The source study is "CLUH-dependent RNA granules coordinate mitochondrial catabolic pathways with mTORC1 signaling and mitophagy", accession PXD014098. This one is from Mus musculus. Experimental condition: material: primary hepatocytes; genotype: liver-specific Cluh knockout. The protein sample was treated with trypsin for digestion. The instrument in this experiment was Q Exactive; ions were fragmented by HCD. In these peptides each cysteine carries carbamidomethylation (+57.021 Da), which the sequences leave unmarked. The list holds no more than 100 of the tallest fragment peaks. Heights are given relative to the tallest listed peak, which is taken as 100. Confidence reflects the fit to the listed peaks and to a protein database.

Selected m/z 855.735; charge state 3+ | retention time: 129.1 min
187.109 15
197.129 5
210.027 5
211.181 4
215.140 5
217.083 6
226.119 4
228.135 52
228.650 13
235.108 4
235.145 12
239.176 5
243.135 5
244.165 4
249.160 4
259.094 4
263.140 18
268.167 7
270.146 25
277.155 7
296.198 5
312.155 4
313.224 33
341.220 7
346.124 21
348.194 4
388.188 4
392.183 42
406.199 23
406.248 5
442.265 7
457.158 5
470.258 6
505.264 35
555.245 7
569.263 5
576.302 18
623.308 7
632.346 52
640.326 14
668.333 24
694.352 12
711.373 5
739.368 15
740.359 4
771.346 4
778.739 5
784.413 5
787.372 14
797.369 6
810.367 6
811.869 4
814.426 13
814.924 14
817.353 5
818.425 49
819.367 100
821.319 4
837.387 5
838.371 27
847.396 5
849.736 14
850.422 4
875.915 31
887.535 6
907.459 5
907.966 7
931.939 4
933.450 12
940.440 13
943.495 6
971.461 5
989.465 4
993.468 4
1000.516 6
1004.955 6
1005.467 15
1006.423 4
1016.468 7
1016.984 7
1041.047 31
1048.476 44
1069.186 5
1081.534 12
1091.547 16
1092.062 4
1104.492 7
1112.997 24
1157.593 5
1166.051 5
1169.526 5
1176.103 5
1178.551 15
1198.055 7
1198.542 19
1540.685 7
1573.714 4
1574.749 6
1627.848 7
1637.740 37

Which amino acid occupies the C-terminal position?
That is lysine (K).

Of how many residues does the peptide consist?
Peptide length = 23 residues.

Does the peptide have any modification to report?
Yes, namely oxidation on M13.

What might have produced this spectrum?
GLGLESEELPSQM[Oxidation]SSADWPEMKK
ID confidence: very high, 99%
Lower-ranked matches: n/a

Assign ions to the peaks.
215.140 int. LE-CO, 217.083 int. ES, 228.135 b3+, 243.135 int. LE, 259.094 int. EE, 313.224 a4+, 341.220 b4+, 346.124 int. ESE, 406.248 y3+, 442.265 a5+, 470.258 b5+, 632.346 y5+, 668.333 b7-H2O+, 787.372 y14-CH4SO++, 797.369 b8-H2O+, 810.367 y14-H2O++, 818.425 y6+, 819.367 y14++, 849.736 parent-H2O+++, 875.915 y15++, 933.450 y7+, 940.440 y16++, 1004.955 y17++, 1016.468 y18-CH4SO++, 1048.476 y18++, 1104.492 y19-NH3++, 1112.997 y19++, 1166.051 y21-CH4SO++, 1169.526 y20++, 1178.551 y10+, 1198.055 y21++, 1540.685 y13+, 1637.740 y14+

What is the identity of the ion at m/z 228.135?
What appears at m/z 228.135 is b3+, namely the first 3 residues (GLG), charge 1+.